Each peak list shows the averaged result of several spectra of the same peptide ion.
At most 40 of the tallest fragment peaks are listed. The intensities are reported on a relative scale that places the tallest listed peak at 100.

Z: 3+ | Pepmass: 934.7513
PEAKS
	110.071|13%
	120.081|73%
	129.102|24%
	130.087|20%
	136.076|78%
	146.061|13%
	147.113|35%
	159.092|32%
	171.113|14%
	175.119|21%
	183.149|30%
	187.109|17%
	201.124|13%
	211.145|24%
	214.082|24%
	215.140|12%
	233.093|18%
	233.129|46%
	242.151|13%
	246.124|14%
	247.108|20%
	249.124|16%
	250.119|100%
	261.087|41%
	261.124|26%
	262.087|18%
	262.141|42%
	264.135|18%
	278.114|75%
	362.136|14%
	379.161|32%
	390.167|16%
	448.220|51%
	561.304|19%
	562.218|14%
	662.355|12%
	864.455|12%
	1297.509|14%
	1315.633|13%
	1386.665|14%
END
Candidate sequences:
- NYTPYEGDESFLAGATEATTTLWDK with a sodium ion in place of a proton (+21.982 Da); the site is not settled: strong, 90%
Protein: Formate acetyltransferase 1 (pflB, P09373)
Residues: 33-57
Species: Escherichia coli
Interpreted peaks: 147.113 y1 | 262.141 y2 | 448.220 y3 | 561.304 y4 | 662.355 y5 | 864.455 y7 | 278.114 b2 | 379.161 b3 | 129.102 y1-H2O | 130.087 y1-NH3 | 261.087 b2-NH3 | 362.136 b3-NH3 | 250.119 a2 | 215.140 TL internal | 233.129 PY-CO internal | 242.151 LAG internal | 261.124 PY internal | 390.167 PYE internal | 562.218 PYEGD internal | 120.081 imm F | 136.076 imm Y | 159.092 imm W | 262.087 b2-NH3 M+1

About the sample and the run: Organism(s): Escherichia coli. Peptides were fragmented with HCD.